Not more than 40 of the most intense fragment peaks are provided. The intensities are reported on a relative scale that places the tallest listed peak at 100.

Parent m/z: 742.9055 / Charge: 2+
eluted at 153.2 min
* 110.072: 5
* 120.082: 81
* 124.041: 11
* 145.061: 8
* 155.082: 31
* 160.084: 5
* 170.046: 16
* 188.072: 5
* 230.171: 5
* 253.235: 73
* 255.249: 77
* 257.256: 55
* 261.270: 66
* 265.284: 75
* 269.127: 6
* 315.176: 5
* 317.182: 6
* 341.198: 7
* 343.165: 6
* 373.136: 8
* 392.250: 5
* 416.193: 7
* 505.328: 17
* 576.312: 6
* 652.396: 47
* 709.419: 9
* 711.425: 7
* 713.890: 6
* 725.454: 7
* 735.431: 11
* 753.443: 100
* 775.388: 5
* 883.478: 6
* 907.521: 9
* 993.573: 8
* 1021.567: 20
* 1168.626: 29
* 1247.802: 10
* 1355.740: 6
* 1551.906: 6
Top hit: [+304.2071]-SLFTPGNFINA
P(correct): 0.99
Chemical formula: C63[13C]7H106N14[15N]2O19
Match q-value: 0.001
Protein: Nuclear pore complex protein Nup160 (Nup160, A0A8C2MZK6)
Residues: 426-436
Species: Cricetulus griseus
Order not shown by the fragments: P5-G6, I9-A11
What each peak is: 120.082 -> immonium F; 317.182 -> y3; 392.250 -> b1; 416.193 -> internal PGNF; 505.328 -> b2; 652.396 -> b3; 725.454 -> a4; 735.431 -> b4-H2O; 753.443 -> b4; 907.521 -> b6; 993.573 -> a7; 1021.567 -> b7; 1168.626 -> b8

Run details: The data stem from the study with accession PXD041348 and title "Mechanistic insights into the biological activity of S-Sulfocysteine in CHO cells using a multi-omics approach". The sample was obtained from Cricetulus griseus. Sample conditions: run type: fraction series; strain: CHO-K1 GS; material: cells; extract: tryptic peptides, high pH reversed-phase fraction; fraction: fraction 4. Proteolysis: trypsin. Acquisition instrument: timsTOF Pro.